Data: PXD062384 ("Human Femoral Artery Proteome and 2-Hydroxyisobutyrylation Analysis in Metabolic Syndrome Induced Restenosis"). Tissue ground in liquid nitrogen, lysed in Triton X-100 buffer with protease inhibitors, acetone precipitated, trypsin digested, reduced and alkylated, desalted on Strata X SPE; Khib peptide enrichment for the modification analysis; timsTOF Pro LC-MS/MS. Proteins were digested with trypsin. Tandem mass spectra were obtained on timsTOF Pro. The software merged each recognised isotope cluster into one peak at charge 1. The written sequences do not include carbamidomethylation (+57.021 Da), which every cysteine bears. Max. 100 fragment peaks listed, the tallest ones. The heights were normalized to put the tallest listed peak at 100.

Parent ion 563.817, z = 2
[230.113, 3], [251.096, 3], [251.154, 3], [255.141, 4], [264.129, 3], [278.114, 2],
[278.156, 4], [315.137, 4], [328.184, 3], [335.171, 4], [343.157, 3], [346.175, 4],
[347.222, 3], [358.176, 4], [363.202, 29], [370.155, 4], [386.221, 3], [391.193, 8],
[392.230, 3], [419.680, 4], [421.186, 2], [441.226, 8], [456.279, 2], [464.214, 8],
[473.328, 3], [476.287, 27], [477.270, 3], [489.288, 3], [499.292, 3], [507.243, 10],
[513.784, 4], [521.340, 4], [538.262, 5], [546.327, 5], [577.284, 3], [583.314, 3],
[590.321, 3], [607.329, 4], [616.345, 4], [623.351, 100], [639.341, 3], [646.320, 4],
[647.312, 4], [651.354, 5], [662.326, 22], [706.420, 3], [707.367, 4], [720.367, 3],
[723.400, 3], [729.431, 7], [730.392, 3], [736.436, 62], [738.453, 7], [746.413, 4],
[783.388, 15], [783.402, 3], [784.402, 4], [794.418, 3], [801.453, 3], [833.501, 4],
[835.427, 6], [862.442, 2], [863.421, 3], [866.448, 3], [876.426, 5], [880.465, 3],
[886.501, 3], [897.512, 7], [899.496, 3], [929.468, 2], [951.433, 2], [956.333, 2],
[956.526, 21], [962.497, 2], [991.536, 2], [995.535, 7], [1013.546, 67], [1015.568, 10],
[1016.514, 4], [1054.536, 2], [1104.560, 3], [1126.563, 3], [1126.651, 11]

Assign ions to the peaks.
363.202 (y3), 476.287 (y4), 623.351 (y5), 736.436 (y6), 899.496 (y7), 956.526 (y8), 1013.546 (y9), 391.193 (b4), 651.354 (b6), 346.175 (y3-NH3), 995.535 (y9-H2O), 746.413 (b7-H2O), 278.114 (int. GGY)

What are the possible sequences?
IGGYIFLSTR (high, 99%)

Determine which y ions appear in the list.
y3, y4, y5, y6, y7, y8 and y9.

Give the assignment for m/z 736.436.
m/z 736.436: y6, the last 6 residues (IFLSTR), charge 1+.

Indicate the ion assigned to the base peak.
The ion y5 accounts for m/z 623.351: the last 5 residues (FLSTR), charge 1+.